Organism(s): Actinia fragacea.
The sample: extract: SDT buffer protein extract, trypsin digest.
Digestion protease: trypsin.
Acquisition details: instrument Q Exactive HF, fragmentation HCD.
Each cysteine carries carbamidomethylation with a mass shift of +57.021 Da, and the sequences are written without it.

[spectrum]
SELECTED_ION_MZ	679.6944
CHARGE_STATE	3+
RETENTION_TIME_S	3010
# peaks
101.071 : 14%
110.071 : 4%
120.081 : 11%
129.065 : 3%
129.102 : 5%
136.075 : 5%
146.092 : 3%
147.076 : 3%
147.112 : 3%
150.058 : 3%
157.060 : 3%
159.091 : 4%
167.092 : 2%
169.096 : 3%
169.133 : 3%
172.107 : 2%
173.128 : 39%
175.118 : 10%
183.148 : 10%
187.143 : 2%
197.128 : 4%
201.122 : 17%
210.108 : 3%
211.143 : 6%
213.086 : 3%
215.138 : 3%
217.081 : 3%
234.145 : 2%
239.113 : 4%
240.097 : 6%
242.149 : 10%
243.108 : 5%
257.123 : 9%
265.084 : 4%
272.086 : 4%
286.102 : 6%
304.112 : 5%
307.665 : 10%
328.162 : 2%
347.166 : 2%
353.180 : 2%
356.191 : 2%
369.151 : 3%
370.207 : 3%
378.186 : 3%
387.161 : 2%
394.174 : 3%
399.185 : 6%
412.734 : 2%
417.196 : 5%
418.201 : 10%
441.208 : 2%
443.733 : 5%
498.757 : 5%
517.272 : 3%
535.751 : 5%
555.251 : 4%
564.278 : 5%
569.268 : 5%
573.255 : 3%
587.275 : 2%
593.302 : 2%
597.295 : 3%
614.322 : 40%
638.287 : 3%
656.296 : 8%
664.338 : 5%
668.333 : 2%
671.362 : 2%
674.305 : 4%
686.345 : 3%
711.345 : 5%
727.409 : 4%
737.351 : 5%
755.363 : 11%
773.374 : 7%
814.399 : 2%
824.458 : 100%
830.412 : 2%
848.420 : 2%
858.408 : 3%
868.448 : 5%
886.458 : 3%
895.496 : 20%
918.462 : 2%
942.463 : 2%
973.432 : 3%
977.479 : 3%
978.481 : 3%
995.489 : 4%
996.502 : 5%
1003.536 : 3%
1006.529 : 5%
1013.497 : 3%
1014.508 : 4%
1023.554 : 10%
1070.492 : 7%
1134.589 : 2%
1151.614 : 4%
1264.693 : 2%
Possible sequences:
1. TVGGGSGASVLQQAPLPVAGDR [near certain]
Mods: none
Molecular formula: C86H145N27O30
Explained intensity: 65%
Bonds covered: 14 of 21
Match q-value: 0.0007
Precursor neutral mass: 2036.061 Da
Order not fixed by the main ion series: T1-V2, G3-A8, G20-D21
Assignments:
- y8, 824.46
- y6, 614.32
- a2, 173.13
- y9, 895.50
- b2, 201.12
- imm Q, 101.07
- b10-H2O, 755.36
- y10, 1023.55
- y6^2+, 307.67
- y4, 418.20
- internal-LQ, 242.15
- internal-PL-CO, 183.15
- y1, 175.12
- internal-QQ, 257.12
- b9-H2O, 656.30
- b10, 773.37
- internal-PL, 211.14
- b12-H2O, 996.50
- b11-H2O, 868.45
- b8-H2O, 569.27
- y10-NH3, 1006.53
- y11, 1151.61
- b9, 674.31
- b12, 1014.51
- y7, 727.41
- internal-PV, 197.13
- b11, 886.46
- y5, 517.27
- internal-GA, 129.07
- internal-LQQ, 370.21
- internal-PV-CO, 169.13
- y6-NH3, 597.30
- internal-AP, 169.10
- y12, 1264.69
- internal-QQA, 328.16
- y3, 347.17
- y8^2+, 412.73
- b8, 587.28
- y11-NH3, 1134.59
- b6-H2O, 441.21